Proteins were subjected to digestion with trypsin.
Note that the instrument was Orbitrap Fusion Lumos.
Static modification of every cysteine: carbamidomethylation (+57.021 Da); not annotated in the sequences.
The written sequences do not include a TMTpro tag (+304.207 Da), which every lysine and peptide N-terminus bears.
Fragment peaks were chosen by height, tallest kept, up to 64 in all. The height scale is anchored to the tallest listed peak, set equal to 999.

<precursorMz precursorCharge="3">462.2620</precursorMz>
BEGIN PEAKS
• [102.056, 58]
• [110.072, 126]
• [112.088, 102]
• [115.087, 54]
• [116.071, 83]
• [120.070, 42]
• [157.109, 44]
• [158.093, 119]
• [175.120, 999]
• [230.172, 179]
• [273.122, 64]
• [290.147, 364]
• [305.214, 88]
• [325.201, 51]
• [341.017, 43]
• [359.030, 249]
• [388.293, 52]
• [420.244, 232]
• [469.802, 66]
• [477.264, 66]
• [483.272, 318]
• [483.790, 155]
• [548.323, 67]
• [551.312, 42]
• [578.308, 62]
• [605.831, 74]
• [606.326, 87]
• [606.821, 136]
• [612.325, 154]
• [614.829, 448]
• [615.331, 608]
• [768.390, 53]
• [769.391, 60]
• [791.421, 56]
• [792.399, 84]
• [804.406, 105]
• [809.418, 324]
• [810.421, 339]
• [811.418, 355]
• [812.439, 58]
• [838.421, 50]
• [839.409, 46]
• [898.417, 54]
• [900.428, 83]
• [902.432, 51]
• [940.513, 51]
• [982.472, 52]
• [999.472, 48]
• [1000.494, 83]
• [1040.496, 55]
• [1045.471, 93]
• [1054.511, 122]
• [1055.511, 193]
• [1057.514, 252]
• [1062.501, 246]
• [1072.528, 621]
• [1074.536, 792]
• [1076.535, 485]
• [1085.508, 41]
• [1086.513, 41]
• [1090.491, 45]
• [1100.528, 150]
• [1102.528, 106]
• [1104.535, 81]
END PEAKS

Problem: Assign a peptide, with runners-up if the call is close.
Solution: DGGKEDR (good)

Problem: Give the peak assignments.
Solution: imm E (102.056), imm R-NH3 (112.088), y1-H2O+ (157.109), y1-NH3+ (158.093), y1+ (175.120), y2-NH3+ (273.122), y2+ (290.147), tag ion (305.214), b1+ (420.244), b2+ (477.264), y6++ (483.272), b5++ (548.323), b6++ (605.831)

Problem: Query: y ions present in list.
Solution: y1, y2 and y6.

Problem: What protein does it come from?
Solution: High mobility group nucleosome-binding domain-containing protein 5 (Hmgn5, Q9JL35), residues 356 to 362.

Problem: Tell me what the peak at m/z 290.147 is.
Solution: It is y2+ at m/z 290.147: the last 2 residues (DR), charge 1+.